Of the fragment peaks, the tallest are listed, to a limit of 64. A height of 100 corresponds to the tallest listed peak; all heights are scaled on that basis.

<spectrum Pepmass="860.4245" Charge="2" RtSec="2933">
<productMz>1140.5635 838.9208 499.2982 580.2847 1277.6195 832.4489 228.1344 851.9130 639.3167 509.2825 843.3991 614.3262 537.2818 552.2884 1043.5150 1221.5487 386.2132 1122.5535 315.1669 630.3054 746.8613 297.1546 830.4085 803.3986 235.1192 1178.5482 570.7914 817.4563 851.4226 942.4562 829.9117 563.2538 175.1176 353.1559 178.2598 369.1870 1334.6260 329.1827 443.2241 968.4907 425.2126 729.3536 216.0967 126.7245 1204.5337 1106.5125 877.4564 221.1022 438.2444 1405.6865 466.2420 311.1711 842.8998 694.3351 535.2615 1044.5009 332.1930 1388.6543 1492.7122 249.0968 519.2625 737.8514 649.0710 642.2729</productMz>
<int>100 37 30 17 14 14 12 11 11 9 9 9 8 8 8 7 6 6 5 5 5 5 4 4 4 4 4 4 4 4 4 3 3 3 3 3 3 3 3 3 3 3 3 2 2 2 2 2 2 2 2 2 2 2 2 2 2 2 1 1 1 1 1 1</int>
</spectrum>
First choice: (+43.01)-ALSQHPTVNDDLPNR (prob. 0.85)
Precursor error: +0.5 ppm | Share of listed intensity explained: 76% | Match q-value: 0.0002 | From protein: Flavin-containing monooxygenase 5 (Fmo5, P97872) | Residues: 278-292 | Species: Mus musculus | Observed mass: 1718.834 Da
Identified fragments: 1140.56 is y10, 499.30 is y4, 580.28 is b5, 1277.62 is y11, 228.13 is b2, 851.91 is precursor-NH3++, 639.32 is y11++, 843.40 is y7, 614.33 is y5, 552.29 is a5, 1043.52 is y9, 1221.55 is b11, 386.21 is y3, 1122.55 is y10-H2O, 315.17 is b3, 630.31 is y11-H2O++, 746.86 is y13++, 297.15 is b3-H2O, 803.40 is y14++, 235.12 is internal HP, 570.79 is y10++, 851.42 is precursor-H2O++, 942.46 is y8, 563.25 is b5-NH3, 175.12 is y1, 353.16 is internal SQH, 369.19 is y3-NH3, 1334.63 is b12, 329.18 is internal LSQ, 443.22 is b4, 425.21 is b4-H2O, 729.35 is y6, 216.10 is internal SQ, 1204.53 is b11-NH3, 1106.51 is b10, 877.46 is b8, 1405.69 is y12, 466.24 is internal LSQH, 311.17 is internal LSQ-H2O, 694.34 is y12-H2O++, 1388.65 is y12-NH3, 1492.71 is y13, 737.85 is y13-H2O++, 642.27 is internal PTVNDD

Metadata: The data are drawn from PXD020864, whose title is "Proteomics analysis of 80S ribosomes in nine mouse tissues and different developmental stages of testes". This sample is of Mus musculus origin. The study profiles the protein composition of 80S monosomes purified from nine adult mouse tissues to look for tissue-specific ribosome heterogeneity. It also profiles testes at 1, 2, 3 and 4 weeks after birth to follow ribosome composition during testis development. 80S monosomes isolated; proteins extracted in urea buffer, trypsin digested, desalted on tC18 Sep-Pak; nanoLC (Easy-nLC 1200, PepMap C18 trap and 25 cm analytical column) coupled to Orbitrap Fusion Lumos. Conditions of this sample: material: liver; time: adult; extract: 80S ribosome (monosome) proteins. The enzyme used for digestion was trypsin. Instrument: Orbitrap Fusion Lumos (fragmentation by HCD).